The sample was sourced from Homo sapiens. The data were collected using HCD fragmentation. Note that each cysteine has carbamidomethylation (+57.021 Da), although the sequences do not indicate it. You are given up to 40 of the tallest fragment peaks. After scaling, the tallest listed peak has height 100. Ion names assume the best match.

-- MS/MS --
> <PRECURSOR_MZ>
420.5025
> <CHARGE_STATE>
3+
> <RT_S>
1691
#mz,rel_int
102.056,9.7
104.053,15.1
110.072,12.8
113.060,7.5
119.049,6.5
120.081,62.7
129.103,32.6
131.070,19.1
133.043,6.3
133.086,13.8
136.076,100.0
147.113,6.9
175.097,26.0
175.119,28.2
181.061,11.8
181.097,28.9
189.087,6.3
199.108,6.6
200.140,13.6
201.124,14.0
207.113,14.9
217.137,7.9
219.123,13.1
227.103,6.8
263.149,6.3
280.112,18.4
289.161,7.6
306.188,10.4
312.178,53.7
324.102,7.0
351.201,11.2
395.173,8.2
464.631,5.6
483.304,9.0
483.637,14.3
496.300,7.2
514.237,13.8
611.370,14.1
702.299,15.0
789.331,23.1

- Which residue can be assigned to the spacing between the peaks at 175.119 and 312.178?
  Peak-to-peak difference 137.059; matches histidine (H), residue mass 137.059.

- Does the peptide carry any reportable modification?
  Nope.

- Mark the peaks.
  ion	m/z
y(1) +R	175.119
y(2) +H	312.178
y(4) +SD	514.237
y(6) +GM	702.299
y(7) +S	789.331
y(7)++	395.173
b(2) +YC	324.102
Imm-M	104.053
Imm-H	110.072
Imm-F	120.081
Imm-C(cam)	133.043
Imm-Y	136.076

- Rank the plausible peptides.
  YCFSGMSDHR (prob. 99%)

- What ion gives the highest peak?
  The ion Imm-Y gives the peak at m/z 136.076; it corresponds to the immonium ion of tyrosine.

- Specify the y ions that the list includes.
  y1, y2, y4, y6 and y7.